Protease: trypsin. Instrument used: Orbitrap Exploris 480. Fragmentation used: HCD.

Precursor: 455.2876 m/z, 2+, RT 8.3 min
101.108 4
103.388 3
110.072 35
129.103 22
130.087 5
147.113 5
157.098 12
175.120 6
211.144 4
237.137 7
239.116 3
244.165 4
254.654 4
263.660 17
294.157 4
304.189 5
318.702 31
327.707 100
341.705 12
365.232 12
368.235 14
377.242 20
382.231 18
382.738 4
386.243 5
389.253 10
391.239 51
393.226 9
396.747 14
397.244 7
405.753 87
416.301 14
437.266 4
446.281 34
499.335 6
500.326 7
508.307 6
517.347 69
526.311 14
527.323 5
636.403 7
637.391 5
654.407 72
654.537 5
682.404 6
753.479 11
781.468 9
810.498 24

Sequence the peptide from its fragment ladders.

The precursor at m/z 455.2876, charge 2+, has a neutral mass of 908.561 Da.

y ions, from the C-terminus, starting at water plus a proton (19.018):
y1 147.113: +128.095 = K
y3 416.301: +269.188 = a mass that would fit L/I + R
y4 517.347: +101.046 = T
y5 654.407: +137.060 = H
y6 753.479: +99.072 = V
y7 810.498: +57.019 = G
Taking the last y ion from MH+ leaves 99.07 = V

With a proton (1.007) as the starting point, the b ladder from the N-terminus reads:
b(n) 157.098: +156.091 = a mass that would fit R, or G + V
b(n) 393.226: +236.128 = a mass that would fit H + V

Putting the steps together: VGVHT[269.188]K. This is not a full sequence.

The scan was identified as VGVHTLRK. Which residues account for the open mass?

The gap of 269.188 is LR, calculated 269.185.
Its calculated mass is 908.556 Da, and the precursor gives 908.561.

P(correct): 0.99
Fragment ions: imm. K (101.108); imm. H (110.072); a2 (129.103); y1-NH3 (130.087); y1 (147.113); b2 (157.098); VH internal (237.137); HT internal (239.116); GVH internal (294.157); y5-H2O 2+ (318.702); y5 2+ (327.707); a4 (365.232); y6-H2O 2+ (368.235); y6 2+ (377.242); b7 2+ (382.231); b4 (393.226); y7-H2O 2+ (396.747); y7-NH3 2+ (397.244); y7 2+ (405.753); y3 (416.301); precursor-H2O 2+ (446.281); y4-H2O (499.335); y4-NH3 (500.326); y4 (517.347); y5-H2O (636.403); y5 (654.407); y6 (753.479); y7 (810.498)